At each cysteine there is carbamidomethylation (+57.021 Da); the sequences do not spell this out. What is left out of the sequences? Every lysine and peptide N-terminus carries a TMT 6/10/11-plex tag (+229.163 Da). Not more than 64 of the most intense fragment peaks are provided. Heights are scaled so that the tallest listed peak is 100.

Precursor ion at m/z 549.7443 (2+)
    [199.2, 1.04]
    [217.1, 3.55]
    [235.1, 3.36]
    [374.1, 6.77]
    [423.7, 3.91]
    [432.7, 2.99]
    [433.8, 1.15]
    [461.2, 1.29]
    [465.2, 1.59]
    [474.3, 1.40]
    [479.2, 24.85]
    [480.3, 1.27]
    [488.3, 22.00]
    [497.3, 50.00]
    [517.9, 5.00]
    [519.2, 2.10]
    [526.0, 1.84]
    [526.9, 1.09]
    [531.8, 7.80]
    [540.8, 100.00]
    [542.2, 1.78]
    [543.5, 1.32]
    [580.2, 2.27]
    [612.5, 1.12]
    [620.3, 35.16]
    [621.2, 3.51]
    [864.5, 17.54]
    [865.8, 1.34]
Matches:
#1 SSDTPM(ox)ES, high
Formula: C40[13C]4H72N9[15N]O20S
Monoisotopic mass: 1097.4750 Da
Mass error: -0.8 ppm
Matched intensity: 63%
Protein: Periodic tryptophan protein 1 homolog (PWP1, Q13610)
Species: Homo sapiens
Precursor neutral mass: 1097.474 Da
Fragment annotation:
    [199.2, 1.04] unknown
    [217.1, 3.55] y2-H2O+
    [235.1, 3.36] y2+
    [374.1, 6.77] unknown
    [423.7, 3.91] unknown
    [432.7, 2.99] unknown
    [433.8, 1.15] unknown
    [461.2, 1.29] y4-H2O+
    [465.2, 1.59] unknown
    [474.3, 1.40] unknown
    [479.2, 24.85] y4+
    [480.3, 1.27] y4+ M+1
    [488.3, 22.00] unknown
    [497.3, 50.00] unknown
    [517.9, 5.00] unknown
    [519.2, 2.10] b3+
    [526.0, 1.84] unknown
    [526.9, 1.09] unknown
    [531.8, 7.80] unknown
    [540.8, 100.00] parent-H2O++
    [542.2, 1.78] unknown
    [543.5, 1.32] unknown
    [580.2, 2.27] y5+
    [612.5, 1.12] unknown
    [620.3, 35.16] b4+
    [621.2, 3.51] b4+ M+1
    [864.5, 17.54] b6+
    [865.8, 1.34] unknown

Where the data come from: Sampled organism(s): Homo sapiens. Experimental condition: fraction: 2. Proteolysis was carried out with trypsin. Fragment spectra were generated by CID and measured on Orbitrap Fusion Lumos. Expect fragment mass errors of up to 0.5 m/z.